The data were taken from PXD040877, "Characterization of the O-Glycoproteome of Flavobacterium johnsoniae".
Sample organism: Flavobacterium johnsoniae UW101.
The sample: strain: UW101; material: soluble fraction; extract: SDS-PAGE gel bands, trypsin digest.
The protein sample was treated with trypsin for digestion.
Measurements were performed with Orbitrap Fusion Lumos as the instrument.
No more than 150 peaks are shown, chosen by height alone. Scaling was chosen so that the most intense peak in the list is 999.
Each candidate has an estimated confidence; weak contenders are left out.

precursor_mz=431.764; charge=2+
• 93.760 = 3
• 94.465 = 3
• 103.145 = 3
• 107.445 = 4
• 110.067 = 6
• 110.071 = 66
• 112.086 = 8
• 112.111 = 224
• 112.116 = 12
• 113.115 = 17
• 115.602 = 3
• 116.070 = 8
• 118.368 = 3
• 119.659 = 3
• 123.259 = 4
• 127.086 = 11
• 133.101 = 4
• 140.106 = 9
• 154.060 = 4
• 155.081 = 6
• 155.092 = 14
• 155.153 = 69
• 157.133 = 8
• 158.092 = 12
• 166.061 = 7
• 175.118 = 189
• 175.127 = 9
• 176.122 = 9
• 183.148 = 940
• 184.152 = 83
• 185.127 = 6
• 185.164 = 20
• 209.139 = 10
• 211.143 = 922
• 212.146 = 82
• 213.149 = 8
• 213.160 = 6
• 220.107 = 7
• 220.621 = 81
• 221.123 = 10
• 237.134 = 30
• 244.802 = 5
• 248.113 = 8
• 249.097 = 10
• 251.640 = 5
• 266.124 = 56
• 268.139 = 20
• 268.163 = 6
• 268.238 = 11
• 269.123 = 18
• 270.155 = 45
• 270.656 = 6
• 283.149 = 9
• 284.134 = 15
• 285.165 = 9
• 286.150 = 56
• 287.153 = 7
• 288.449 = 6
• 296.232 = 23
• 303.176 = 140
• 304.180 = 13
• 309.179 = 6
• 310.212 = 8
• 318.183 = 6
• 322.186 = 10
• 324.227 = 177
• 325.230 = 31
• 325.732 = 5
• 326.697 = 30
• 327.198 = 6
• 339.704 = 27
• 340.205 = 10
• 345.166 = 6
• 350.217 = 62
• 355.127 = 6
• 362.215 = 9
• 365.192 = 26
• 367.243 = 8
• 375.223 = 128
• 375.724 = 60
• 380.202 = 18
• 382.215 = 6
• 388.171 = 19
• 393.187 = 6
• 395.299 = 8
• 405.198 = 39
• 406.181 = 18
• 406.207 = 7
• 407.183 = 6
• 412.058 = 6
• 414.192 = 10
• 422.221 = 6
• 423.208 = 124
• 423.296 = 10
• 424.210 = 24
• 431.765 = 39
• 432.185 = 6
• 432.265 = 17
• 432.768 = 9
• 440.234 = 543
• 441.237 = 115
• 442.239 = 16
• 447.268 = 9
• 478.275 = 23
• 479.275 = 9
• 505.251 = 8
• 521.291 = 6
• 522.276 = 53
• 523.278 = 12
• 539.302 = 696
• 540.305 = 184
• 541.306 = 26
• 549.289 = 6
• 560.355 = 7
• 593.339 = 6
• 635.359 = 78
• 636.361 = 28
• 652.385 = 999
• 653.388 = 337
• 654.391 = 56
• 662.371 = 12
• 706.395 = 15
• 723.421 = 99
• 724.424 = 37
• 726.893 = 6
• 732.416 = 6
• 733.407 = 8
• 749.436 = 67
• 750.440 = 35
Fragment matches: 652.385 y5; 183.148 a2; 211.143 b2; 539.302 y4; 440.234 y3; 653.388 y5 isotope; 112.111 a1; 175.118 y1; 540.305 y4 isotope; 324.227 b3; 303.176 y2; 423.208 y3-NH3; 441.237 y3 isotope; 723.421 y6; 184.152 a2 isotope; 212.146 b2 isotope; 635.359 y5-NH3; 110.071 H immonium; 350.217 int(LVH); 286.150 y2-NH3; 266.124 int(HQ); 654.391 y5 2nd isotope; 522.276 y4-NH3; 270.155 y4++; 431.765 precursor++; 724.424 y6 isotope; 325.230 b3 isotope; 326.697 y5++; 237.134 int(VH); 636.361 y5-NH3 isotope; 365.192 int(VHQ); 541.306 y4 2nd isotope; 424.210 y3-NH3 isotope; 478.275 int(LVHQ); 296.232 a3; 185.164 int(LV-CO); 432.265 precursor++ isotope; 113.115 a1 isotope; 442.239 y3 2nd isotope; 706.395 y6-NH3; 304.180 y2 isotope; 523.278 y4-NH3 isotope; 158.092 y1-NH3; 423.296 b4; 209.139 int(VH-CO); 176.122 y1 isotope; 285.165 y2-H2O; 479.275 int(LVHQ) isotope; 432.768 precursor++ 2nd isotope; 140.106 b1; 362.215 y6++; 213.149 b2 2nd isotope; 157.133 int(AL-CO); 395.299 a4; 112.086 R-NH3 immonium; 287.153 y2-NH3 isotope; 560.355 b5; 327.198 y5++ isotope; 270.656 y4++ isotope; 521.291 y4-H2O; 422.221 y3-H2O; 185.127 int(AL); 213.160 int(LV); 318.183 y5-NH3++
Proposed peptides:
- [Delta:H(2)C(2)]-LALVHQR (prob. 0.85)
- other (prob. 0.15)
Modified residues: an acetaldehyde adduct on the N-terminus | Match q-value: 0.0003 | Protein match: Glutamate synthase [NADPH] large chain (Fjoh_2161, A5FHX7) | Protein positions: 236-242 | Organism: Flavobacterium johnsoniae | Order not shown by the fragments: none